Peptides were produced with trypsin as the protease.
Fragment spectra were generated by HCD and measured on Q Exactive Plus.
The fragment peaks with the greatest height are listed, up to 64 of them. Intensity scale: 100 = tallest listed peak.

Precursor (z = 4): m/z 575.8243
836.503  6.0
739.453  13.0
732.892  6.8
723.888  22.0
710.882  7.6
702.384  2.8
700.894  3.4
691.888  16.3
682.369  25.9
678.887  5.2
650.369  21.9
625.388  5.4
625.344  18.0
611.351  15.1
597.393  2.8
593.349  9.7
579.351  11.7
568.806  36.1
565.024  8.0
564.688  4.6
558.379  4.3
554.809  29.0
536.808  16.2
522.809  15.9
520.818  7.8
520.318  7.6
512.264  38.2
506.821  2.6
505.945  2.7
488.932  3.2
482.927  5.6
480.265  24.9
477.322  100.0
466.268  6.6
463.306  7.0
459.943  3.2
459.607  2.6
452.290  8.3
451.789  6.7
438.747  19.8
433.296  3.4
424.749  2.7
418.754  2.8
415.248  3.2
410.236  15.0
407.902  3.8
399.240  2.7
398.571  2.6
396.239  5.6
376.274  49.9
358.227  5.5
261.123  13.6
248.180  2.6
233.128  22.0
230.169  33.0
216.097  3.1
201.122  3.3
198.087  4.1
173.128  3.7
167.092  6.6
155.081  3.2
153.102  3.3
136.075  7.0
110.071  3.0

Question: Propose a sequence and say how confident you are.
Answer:
#1 (tmt)-QGPLH(cam)GM(ox)LINTPYVTK(tmt)	fairly high, 90%

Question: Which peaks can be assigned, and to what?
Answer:
- imm. H, 110.071
- imm. Y, 136.075
- internal GP, 155.081
- internal VT-CO, 173.128
- internal NT-H2O, 198.087
- internal VT, 201.122
- internal NT, 216.097
- tag ion, 230.169
- internal PY-CO, 233.128
- internal PY, 261.123
- b1, 358.227
- y1, 376.274
- b5++, 410.236
- b2, 415.248
- y5++, 418.754
- b6++, 438.747
- y2, 477.322
- b7++, 512.264
- y3-H2O, 558.379
- b8++, 568.806
- a4, 597.393
- b9++, 625.344
- b4, 625.388
- b10++, 682.369
- b11-H2O++, 723.888
- b11++, 732.892
- y4, 739.453
- y5, 836.503